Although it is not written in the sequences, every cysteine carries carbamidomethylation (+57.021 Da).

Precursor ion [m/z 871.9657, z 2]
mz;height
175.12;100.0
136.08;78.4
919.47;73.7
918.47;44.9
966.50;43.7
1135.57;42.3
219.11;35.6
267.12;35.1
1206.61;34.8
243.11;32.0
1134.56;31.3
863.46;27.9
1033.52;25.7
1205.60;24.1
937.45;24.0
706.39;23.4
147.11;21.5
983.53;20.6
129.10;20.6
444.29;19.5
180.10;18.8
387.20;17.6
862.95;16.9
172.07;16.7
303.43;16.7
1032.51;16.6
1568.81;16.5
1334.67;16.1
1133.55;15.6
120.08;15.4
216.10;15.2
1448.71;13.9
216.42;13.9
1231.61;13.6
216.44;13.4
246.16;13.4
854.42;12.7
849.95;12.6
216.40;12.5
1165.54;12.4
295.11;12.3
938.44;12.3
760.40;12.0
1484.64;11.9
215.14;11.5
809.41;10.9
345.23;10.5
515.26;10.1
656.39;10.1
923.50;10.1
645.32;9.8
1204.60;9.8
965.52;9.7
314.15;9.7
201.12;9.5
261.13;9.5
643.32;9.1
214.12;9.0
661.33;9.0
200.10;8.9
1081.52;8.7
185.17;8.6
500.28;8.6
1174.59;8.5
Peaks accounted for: 175.12 y1, 387.20 y3, 656.39 y5, 983.53 y8, 214.12 b3, 661.33 b7, 760.40 b8, 1568.81 b15, 965.52 y8-H2O, 966.50 y8-NH3, 515.26 b6-H2O, 643.32 b7-H2O, 129.10 a2, 862.95 precursor-H2O^2, 863.46 precursor-NH3^2, 500.28 internal TEIR, 120.08 Imm-F
Candidate: VGGATFQVPTEIRPDR (90%)
Formula: C76H123N23O24
Calculated mass: 1741.9111 Da
Error: +3.3 ppm
Intensity explained: 27%
Cleavages seen: 6 of 15
Precursor neutral mass: 1741.917 Da
Order not fixed by the main ion series: V1-G3, A4-Q7, P9-E11, I12-R13, P14-D15
Likely co-fragmented peptide: YMNGAATNPDFDVVAR, 2+, precursor 870.91. Ions: 246.16 y2, 295.11 b2, 345.23 y3, 444.29 y4, 706.39 y6, 918.47 y8, 1032.51 y9, 1133.55 y10, 1204.60 y11

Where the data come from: Proteins were digested with trypsin. Fragmentation used: HCD.